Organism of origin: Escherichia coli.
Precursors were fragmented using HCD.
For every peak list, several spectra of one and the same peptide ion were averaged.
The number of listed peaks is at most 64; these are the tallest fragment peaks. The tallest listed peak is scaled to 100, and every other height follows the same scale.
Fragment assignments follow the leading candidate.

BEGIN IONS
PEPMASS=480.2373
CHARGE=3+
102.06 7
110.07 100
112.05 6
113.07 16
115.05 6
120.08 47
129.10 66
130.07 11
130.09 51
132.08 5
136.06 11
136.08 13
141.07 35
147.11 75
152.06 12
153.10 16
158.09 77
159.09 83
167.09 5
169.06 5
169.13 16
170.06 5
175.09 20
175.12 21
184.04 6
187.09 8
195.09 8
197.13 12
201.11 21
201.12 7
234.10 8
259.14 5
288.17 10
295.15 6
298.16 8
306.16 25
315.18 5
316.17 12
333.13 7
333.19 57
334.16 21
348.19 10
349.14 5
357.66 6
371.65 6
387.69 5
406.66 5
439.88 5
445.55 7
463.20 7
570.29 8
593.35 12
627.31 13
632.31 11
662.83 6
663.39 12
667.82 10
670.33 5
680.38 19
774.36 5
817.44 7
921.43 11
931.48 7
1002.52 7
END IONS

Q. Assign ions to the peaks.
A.
ion	m/z
y1 +K	147.11
y2 +W	333.19
y4 +LF	593.35
y5 +S	680.38
y6 +H	817.44
y7 +N	931.48
y8 +A	1002.52
y9^2 +H	570.29
y11^2 +GG	627.31
y12^2 +A	662.83
y1-H2O	129.10
y1-NH3	130.09
y2-H2O	315.18
y2-NH3	316.17
b2-NH3	169.06
b8-NH3^2	371.65
a2	158.09
internal GG	115.05
internal GH-CO	167.09
internal GH	195.09
internal SL	201.12
internal FW-CO	306.16
internal FW	334.16
internal SLF	348.19
Imm-H	110.07
Imm-F	120.08
Imm-W	159.09

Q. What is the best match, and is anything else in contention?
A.
#1 NAGGHANHSLFWK, probability 99%

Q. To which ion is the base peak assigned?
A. The ion at m/z 110.07 is Imm-H, corresponding to the immonium ion of histidine.